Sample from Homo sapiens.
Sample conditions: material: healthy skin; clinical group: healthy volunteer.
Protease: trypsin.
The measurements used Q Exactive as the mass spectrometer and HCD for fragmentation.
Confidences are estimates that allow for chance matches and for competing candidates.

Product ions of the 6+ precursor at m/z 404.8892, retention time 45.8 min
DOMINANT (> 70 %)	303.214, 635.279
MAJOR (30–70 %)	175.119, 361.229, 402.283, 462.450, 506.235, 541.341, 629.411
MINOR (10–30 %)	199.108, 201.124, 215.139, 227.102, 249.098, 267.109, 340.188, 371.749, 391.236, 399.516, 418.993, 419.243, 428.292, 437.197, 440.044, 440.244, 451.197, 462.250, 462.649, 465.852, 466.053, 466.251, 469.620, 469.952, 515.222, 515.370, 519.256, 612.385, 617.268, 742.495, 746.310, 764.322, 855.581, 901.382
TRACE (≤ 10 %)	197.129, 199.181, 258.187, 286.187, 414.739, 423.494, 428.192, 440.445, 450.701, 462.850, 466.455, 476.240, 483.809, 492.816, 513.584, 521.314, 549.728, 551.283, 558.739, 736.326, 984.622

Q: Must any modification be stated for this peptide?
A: Negative.

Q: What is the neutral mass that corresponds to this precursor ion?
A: Evaluating 6 × (m/z − 1.00728) gives 2423.292 Da.

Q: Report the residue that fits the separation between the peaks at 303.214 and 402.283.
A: Observed 99.069, residue mass 99.068, matched to valine (V).

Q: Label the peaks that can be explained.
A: y1 +R = 175.119, y2 +K = 303.214, y3 +V = 402.283, y4 +L = 515.370, y4++ = 258.187, y5 +N = 629.411, y6 +L = 742.495, y6++ = 371.749, y7 +I = 855.581, y7++ = 428.292, y8 +E = 984.622, y8++ = 492.816, y9++ +P = 541.341, y9+++ = 361.229, y13+++ = 521.314, y2-NH3 = 286.187, y5-NH3 = 612.385, y8-H2O++ = 483.809, a2 = 201.124, int PE-CO = 199.108, int PE = 227.102, int EH-H2O = 249.098, int EH = 267.109, int PEI = 340.188, int SRFD = 506.235

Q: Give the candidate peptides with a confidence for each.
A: VESRFDEHQSKPEILNLVKR 99%